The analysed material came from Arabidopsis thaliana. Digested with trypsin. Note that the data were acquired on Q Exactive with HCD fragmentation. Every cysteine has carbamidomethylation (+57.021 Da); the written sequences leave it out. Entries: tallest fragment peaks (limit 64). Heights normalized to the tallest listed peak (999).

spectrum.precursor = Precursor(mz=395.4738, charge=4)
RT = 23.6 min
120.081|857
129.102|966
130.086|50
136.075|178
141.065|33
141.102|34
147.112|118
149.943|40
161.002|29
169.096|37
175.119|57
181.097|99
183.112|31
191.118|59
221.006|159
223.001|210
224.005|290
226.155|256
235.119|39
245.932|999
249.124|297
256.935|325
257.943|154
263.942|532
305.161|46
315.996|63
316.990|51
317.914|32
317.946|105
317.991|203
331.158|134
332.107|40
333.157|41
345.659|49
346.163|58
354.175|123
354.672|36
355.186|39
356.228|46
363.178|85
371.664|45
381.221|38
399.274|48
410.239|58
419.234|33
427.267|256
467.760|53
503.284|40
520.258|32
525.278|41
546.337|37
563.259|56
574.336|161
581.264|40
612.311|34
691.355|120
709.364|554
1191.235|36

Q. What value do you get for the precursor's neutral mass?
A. From (m/z − 1.00728) × 4 we get 1577.866 Da.

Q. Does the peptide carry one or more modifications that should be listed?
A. Negative.

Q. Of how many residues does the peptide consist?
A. Residues: 16.

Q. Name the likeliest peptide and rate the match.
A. KLGGAFAPKPSSGPHK
Certainty: confident, 99%
Also possible: -

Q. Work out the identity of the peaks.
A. 129.102 = y1-H2O; 120.081 = F immonium; 709.364 = y7; 427.267 = b5; 574.336 = b6; 691.355 = y7-H2O; 147.112 = y1; 191.118 = y3++; 410.239 = b5-NH3; 563.259 = internal PSSGPH; 467.760 = y9++; 130.086 = y1-NH3; 399.274 = a5; 356.228 = b4; 525.278 = y5; 333.157 = internal GGAF; 503.284 = y10++; 355.186 = y7++; 381.221 = y3; 546.337 = a6; 141.102 = b3-H2O++; 612.311 = y6; 419.234 = y8++

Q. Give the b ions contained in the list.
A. b4, b5 and b6.

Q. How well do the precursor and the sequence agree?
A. The deviation from the calculated m/z of 395.4742 is -1.1 ppm.

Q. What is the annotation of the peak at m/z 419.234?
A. For m/z 419.234, the assignment is y8++: the last 8 residues (KPSSGPHK), charge 2+.

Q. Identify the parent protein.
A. Small ribosomal subunit protein eS4z (RPS4A, Q93VH9), residues 22 to 37; number of other genes with the same peptide: 9.